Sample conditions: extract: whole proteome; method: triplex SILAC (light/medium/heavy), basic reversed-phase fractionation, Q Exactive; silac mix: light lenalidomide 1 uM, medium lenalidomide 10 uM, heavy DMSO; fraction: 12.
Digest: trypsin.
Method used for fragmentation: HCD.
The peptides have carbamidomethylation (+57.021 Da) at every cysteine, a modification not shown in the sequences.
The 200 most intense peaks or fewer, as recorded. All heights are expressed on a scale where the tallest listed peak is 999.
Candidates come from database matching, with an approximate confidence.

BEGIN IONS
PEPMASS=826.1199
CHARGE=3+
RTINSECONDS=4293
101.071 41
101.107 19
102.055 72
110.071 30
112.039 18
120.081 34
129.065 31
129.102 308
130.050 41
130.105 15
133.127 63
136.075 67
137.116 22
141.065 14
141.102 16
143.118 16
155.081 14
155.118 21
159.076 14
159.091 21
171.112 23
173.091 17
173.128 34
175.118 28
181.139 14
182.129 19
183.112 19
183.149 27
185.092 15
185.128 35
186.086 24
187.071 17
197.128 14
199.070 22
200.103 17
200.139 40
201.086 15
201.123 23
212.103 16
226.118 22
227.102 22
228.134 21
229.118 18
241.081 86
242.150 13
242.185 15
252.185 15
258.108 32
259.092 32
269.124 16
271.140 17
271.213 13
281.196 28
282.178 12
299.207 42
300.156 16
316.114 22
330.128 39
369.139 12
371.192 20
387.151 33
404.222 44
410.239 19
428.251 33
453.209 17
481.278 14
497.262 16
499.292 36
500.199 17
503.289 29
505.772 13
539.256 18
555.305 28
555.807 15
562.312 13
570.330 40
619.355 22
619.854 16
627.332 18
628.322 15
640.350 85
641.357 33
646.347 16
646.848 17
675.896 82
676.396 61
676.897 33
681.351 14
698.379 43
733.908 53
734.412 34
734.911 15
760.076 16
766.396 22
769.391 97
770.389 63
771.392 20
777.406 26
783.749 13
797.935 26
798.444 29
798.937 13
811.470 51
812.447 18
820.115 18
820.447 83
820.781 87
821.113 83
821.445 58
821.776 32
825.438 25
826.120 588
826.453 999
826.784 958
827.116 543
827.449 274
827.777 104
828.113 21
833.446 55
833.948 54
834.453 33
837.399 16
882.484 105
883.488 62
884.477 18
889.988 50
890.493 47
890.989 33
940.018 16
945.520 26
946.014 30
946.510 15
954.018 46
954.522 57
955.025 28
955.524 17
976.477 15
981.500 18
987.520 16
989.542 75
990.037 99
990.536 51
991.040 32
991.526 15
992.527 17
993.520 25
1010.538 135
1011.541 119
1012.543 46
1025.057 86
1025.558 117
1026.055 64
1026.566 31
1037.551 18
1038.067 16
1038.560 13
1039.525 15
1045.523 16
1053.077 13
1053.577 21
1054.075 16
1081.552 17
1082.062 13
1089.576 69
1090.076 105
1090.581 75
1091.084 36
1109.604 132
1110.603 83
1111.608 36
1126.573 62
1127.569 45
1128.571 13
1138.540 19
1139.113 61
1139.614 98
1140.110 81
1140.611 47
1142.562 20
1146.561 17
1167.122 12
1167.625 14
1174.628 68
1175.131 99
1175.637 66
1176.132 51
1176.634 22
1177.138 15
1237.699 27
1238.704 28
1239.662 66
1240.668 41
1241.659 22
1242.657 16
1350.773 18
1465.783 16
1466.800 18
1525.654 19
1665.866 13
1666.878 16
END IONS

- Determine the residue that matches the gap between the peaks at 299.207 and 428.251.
  The observed gap, 129.044, agrees with the residue mass of glutamate (E), 129.043.

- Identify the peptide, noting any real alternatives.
  KAVEAAQLAEDLKVQLEHVQTR
P(correct): 0.99

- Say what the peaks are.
  imm. Q 101.071; a1 101.107; imm. E 102.055; imm. H 110.071; b3-18^2 141.102; AV-28 internal 143.118; AV internal 171.112; EA-28 internal 173.091; y1 175.118; b2-18 182.129; b2-17 183.112; LA internal 185.128; AQ internal 200.103; b2 200.139; EA internal 201.086; VE-28 internal 201.123; VQ internal 228.134; VE internal 229.118; QL internal 242.150; LK internal 242.185; AAQ internal 271.140; a3 271.213; b3-18 281.196; b3-17 282.178; b3 299.207; AVE internal 300.156; AED internal 316.114; QLE internal 371.192; y3 404.222; b4-18 410.239; b4 428.251; b5-18 481.278; b10-18^2 497.262; b5 499.292; y4 503.289; y8^2 505.772; y9^2 555.305; y9^2 iso1 555.807; b6 570.330; y10^2 619.355; y10^2 iso1 619.854; y5 640.350; y5 iso1 641.357; y11^2 675.896; y11^2 iso1 676.396; y11^2 iso2 676.897; b7-17 681.351; b7 698.379; b14^2 733.908; b14^2 iso1 734.412; b14^2 iso2 734.911; y6 769.391; y6 iso1 770.389; y6 iso2 771.392; b15^2 797.935; b15^2 iso1 798.444; b8 811.470; precursor-18^3 820.115; precursor-17^3 820.447; precursor-17^3 iso1 820.781; precursor-17^3 iso2 821.113; precursor-17^3 iso3 821.445; precursor^3 826.120; precursor^3 iso1 826.453; precursor^3 iso2 826.784; precursor^3 iso3 827.116; y14^2 833.446; y14^2 iso1 833.948; y14^2 iso2 834.453; y7 882.484; y7 iso1 883.488; y15^2 889.988; y15^2 iso1 890.493; y15^2 iso2 890.989; y16-17^2 945.520; y16-17^2 iso1 946.014; y16-17^2 iso2 946.510; y16^2 954.018; y16^2 iso1 954.522; y16^2 iso2 955.025; y16^2 iso3 955.524; b18^2 987.520; y17^2 989.542; y17^2 iso1 990.037; y17^2 iso2 990.536; y17^2 iso3 991.040; y8-18 992.527; b10-18 993.520; y8 1010.538; y8 iso1 1011.541; y8 iso2 1012.543; y18^2 1025.057; y18^2 iso1 1025.558; y18^2 iso2 1026.055; y19^2 1089.576; y19^2 iso1 1090.076; y19^2 iso2 1090.581; y19^2 iso3 1091.084; y9 1109.604; y9 iso1 1110.603; y9 iso2 1111.608; b11 1126.573; b11 iso1 1127.569; b11 iso2 1128.571; y20^2 1139.113; y20^2 iso1 1139.614; y20^2 iso2 1140.110; y20^2 iso3 1140.611; y21^2 1174.628; y21^2 iso1 1175.131; y21^2 iso2 1175.637; y21^2 iso3 1176.132; y10 1237.699; y10 iso1 1238.704; b12 1239.662; b12 iso1 1240.668; y11 1350.773; y12 1465.783; b14 1466.800; y14 1665.866; y14 iso1 1666.878

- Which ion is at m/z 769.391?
  mz=769.391; ion=y6; description=the last 6 residues (EHVQTR), charge 1+

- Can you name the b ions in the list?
  b2, b3, b4, b5, b6, b7, b8, b11, b12, b14, b15 and b18.